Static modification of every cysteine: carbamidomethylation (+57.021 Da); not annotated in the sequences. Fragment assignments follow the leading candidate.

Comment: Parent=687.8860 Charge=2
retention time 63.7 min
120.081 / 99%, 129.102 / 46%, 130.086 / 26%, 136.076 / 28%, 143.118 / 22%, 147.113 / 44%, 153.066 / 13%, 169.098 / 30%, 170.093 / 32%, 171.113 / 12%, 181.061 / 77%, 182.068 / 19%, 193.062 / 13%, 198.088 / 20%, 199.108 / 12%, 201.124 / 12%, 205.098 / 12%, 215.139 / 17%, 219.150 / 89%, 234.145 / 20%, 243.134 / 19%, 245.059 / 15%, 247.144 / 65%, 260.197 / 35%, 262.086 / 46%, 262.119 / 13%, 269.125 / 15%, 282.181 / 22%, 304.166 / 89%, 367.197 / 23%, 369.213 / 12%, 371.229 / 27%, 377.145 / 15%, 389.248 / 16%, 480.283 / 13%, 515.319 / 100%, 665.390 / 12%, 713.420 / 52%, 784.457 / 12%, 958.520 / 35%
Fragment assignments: 120.081 [imm(F)], 129.102 [y1-H2O], 130.086 [y1-NH3], 143.118 [int(GI-CO)], 147.113 [y1], 169.098 [int(AP)], 171.113 [int(GI)], 199.108 [int(PT)], 201.124 [int(IS)], 205.098 [int(FG)], 219.150 [a2], 234.145 [y2], 247.144 [b2], 282.181 [int(PAI)], 304.166 [b3], 367.197 [int(APTP)], 369.213 [int(PAIS)], 480.283 [int(PTPAI)], 515.319 [y5], 713.420 [y7], 784.457 [y8], 958.520 [y10]
Ranked matches:
* VFGISSAPTPAISK [99%]
Mass error: +1.4 ppm | Intensity explained: 66% | Bond coverage: 8 of 13 | Source protein: Carbon starvation protein CstA, putative (TDE_0012, Q73RS3) | Measured neutral mass: 1373.757 Da | Order taken from the database: V1-F2, P8-T9, P10-I12

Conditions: The origin of the sample is Treponema denticola ATCC 35405. Proteins were cut into peptides with trypsin. Mass spectrometer Q Exactive, fragmentation HCD.